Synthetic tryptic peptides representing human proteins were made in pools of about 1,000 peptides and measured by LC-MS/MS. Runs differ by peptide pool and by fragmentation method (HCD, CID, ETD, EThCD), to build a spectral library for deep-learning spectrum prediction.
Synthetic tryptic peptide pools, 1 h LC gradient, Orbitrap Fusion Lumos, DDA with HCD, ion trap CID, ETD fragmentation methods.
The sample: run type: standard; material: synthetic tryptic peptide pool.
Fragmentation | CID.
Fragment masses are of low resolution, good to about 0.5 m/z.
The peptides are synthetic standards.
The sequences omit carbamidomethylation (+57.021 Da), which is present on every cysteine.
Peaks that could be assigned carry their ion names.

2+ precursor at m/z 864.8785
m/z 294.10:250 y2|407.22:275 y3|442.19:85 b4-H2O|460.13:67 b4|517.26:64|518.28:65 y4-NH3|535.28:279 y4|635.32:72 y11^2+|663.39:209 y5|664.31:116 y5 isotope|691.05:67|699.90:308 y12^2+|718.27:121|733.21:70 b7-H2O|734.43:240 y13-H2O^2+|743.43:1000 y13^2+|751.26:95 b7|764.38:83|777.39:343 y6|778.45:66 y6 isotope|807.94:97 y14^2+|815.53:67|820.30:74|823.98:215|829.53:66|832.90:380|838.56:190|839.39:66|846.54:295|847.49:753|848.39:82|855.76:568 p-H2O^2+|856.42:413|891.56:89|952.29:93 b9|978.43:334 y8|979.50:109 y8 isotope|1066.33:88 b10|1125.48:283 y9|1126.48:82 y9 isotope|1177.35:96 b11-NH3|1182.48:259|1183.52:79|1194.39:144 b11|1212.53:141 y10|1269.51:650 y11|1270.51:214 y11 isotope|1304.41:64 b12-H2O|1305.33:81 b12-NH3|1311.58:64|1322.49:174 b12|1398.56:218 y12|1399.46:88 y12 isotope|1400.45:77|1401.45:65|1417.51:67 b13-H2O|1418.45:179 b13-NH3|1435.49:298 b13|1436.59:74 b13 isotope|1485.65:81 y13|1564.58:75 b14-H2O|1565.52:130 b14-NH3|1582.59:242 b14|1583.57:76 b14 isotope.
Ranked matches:
  NESEGSM[Oxidation]NSNQQLFK (very strong, 99%)
Modifications: oxidation on M7
Calculated monoisotopic mass: 1727.7421 Da
Backbone bonds with an ion: 13 of 14
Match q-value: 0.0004
Cleavage: one end was not made by the enzyme